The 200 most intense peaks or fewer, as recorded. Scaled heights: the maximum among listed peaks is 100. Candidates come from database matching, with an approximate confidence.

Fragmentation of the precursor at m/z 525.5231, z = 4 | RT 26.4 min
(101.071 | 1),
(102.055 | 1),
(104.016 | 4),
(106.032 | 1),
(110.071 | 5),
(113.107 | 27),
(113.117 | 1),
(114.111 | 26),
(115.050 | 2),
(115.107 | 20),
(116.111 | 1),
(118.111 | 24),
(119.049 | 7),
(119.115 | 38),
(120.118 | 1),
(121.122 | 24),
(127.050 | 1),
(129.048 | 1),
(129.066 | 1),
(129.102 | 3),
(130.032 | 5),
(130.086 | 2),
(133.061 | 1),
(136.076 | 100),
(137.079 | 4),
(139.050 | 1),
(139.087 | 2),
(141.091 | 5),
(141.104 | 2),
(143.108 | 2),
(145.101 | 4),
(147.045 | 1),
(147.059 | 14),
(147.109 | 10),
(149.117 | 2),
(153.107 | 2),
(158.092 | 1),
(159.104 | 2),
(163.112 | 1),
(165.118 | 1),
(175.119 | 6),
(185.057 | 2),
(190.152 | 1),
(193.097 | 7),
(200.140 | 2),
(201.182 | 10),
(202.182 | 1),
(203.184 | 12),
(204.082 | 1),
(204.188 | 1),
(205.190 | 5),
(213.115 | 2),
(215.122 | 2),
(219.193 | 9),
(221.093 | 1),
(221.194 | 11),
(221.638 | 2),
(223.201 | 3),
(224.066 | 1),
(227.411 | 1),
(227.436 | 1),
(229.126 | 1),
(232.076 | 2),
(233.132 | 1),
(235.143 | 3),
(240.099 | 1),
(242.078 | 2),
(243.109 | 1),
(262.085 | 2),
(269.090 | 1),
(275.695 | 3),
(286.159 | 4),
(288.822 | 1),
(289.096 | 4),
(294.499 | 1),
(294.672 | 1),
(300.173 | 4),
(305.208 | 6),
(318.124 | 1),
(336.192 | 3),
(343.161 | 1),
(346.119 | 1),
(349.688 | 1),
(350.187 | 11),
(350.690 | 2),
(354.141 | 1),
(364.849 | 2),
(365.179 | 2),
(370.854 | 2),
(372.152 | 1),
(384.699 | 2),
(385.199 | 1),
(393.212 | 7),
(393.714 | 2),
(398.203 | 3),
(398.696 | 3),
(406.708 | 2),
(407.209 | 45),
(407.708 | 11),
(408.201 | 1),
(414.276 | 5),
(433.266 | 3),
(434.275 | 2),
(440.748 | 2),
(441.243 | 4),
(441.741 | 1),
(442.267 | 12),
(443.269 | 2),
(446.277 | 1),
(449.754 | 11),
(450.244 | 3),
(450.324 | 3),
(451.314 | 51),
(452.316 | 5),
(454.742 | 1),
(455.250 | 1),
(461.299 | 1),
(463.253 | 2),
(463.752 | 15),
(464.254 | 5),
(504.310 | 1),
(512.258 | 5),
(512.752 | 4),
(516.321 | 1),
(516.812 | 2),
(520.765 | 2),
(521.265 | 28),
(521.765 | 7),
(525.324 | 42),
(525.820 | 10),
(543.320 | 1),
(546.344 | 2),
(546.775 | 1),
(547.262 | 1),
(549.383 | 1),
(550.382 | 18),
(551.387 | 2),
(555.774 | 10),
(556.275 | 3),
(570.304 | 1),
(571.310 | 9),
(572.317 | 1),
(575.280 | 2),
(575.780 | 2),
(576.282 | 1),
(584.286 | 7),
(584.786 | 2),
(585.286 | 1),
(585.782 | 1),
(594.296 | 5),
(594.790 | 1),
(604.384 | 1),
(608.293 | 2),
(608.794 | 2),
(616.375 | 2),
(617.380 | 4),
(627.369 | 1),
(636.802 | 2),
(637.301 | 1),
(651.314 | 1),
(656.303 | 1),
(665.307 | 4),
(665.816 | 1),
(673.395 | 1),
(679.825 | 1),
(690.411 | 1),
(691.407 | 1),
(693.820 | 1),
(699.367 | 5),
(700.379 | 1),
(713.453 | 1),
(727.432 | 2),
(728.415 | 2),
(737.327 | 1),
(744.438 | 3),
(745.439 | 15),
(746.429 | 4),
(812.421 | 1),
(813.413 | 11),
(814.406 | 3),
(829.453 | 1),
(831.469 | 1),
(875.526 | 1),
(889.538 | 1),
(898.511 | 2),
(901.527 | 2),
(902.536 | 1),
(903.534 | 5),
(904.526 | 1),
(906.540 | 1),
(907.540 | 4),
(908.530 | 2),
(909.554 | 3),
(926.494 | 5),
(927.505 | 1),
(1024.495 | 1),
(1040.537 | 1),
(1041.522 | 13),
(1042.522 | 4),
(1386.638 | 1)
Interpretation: (+304.21)-HEQNIDC(+71.04)GGGYVK(+304.21) [90%]
Chemical formula: C76[13C]14H143N25[15N]2O28S; Share of listed intensity explained: 60%; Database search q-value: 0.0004; Observed mass: 2098.063 Da; Stretches of unproven order: none
Fragment matches:
136.076,imm. Y
451.314,y1
407.209,b4++
119.115,tag reporter
521.265,b6++
113.107,tag reporter
114.111,tag reporter
121.122,tag reporter
118.111,tag reporter
115.107,tag reporter
550.382,y2
463.752,b5++
1041.522,b6
442.267,b1
350.187,b3++
407.708,b4++ iso1
813.413,b4
571.310,b2
521.765,b6++ iso1
193.097,int. GY-CO
110.071,imm. H
512.258,b6-H2O++
699.367,b3
464.254,b5++ iso1
414.276,a1
926.494,b5
452.316,y1 iso1
289.096,int. C(+71.04)GG
512.752,b6-NH3++
137.079,imm. Y iso1
665.307,b9++
286.159,b2++
1042.522,b6 iso1
398.696,b4-NH3++
275.695,y2++
398.203,b4-H2O++
221.638,b1++
636.802,b8++
608.293,b7++
551.387,y2 iso1
350.690,b3++ iso1
115.050,int. GG
443.269,b1 iso1
608.794,b7++ iso1
243.109,int. QN
346.119,int. C(+71.04)GGG
221.093,int. GY
543.320,a2
454.742,b5-H2O++
693.820,b10++
1024.495,b6-NH3
113.117,tag reporter
637.301,b8++ iso1
120.118,tag reporter
354.141,int. EQN-H2O
116.111,tag reporter
713.453,y3
102.055,imm. E
927.505,b5 iso1
101.071,imm. Q
343.161,int. NID
372.152,int. EQN
572.317,b2 iso1
656.303,b9-H2O++
1386.638,b10

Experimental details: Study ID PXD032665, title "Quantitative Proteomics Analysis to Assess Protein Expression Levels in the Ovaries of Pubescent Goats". Species of origin: Capra hircus. The sample: strain: Anhui white goat; material: ovary; itraq mix: prepubertal and pubertal ovaries. Cleavage enzyme: trypsin. Measured on Q Exactive HF.